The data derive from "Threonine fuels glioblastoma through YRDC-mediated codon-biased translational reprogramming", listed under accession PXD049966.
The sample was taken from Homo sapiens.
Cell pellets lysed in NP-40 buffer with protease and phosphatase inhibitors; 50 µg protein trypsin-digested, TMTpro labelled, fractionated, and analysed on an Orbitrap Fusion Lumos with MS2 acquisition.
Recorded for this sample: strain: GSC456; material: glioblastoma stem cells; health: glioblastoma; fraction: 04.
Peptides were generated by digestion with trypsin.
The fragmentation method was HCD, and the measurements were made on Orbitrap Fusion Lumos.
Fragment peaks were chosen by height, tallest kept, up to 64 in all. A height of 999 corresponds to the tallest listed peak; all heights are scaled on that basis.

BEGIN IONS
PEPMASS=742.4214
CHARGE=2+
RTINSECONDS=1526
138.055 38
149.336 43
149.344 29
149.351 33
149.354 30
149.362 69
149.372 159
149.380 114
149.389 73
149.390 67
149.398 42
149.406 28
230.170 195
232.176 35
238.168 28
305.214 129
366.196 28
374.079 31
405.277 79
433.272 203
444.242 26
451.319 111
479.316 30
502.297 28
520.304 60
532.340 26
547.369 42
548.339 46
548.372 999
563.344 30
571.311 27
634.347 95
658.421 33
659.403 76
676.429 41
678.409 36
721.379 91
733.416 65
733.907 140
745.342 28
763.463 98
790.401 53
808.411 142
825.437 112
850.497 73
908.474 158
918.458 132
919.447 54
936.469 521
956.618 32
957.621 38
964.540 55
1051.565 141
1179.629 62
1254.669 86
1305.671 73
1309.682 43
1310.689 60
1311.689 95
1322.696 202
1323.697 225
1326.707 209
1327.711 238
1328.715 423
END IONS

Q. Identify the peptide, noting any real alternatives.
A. [TMTpro]-QSNSSQPK[TMTpro]
Est. probability: 0.99
Competing matches: n/a

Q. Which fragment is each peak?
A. 305.214 is whole tag | 405.277 is a1 | 433.272 is b1 | 451.319 is y1 | 502.297 is b2-H2O | 520.304 is b2 | 548.372 is y2 | 634.347 is b3 | 658.421 is y3-H2O | 659.403 is y3-NH3 | 676.429 is y3 | 721.379 is b4 | 733.416 is p-H2O^2+ | 733.907 is p-NH3^2+ | 763.463 is y4 | 790.401 is b5-H2O | 808.411 is b5 | 850.497 is y5 | 908.474 is a6 | 918.458 is b6-H2O | 919.447 is b6-NH3 | 936.469 is b6 | 964.540 is y6 | 1051.565 is y7

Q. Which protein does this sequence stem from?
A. Ankyrin repeat domain-containing protein 50 (ANKRD50, Q9ULJ7), residues 1288 to 1295.